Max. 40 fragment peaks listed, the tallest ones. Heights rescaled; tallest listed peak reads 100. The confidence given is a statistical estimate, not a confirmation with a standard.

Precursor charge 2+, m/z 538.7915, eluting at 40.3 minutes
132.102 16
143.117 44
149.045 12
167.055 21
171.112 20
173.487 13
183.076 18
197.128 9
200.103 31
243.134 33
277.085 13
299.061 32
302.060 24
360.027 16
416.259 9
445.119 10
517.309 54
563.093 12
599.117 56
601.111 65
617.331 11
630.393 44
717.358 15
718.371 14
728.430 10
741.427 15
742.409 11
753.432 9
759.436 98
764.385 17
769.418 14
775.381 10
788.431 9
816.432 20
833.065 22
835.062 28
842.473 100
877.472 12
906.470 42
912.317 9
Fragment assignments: 132.102: y1, 143.117: a2, 171.112: b2, 243.134: y2-NH3, 416.259: y3, 517.309: y4, 630.393: y5, 741.427: y6-H2O, 742.409: y6-NH3, 759.436: y6, 842.473: y7-CH4SO, 906.470: y7
Call: AVM(ox)ELTRQL
Assignment confidence: 99%
Mods: oxidation on M3
Theoretical neutral mass: 1075.5696 Da
Intensity explained: 48%
Bonds covered: 6 of 8
Observed mass: 1075.568 Da
Likely interfering peptide: AQIKEM(ox)VEL [z=2] - 200.103: b2, 717.358: b6, 764.385: y6, 816.432: b7, 877.472: y7

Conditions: The biological material was derived from Homo sapiens. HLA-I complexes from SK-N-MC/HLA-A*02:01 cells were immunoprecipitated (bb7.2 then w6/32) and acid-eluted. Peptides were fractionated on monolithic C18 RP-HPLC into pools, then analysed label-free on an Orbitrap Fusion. Experimental condition: run type: fraction series; strain: SK-N-MC expressing HLA-A*02:01; material: cells; health: Ewing sarcoma; treatment: untreated; extract: HLA class I peptides (bb7.2 immunoprecipitation); fraction: 10. Digestion enzyme: none used. Acquisition instrument: Orbitrap Fusion.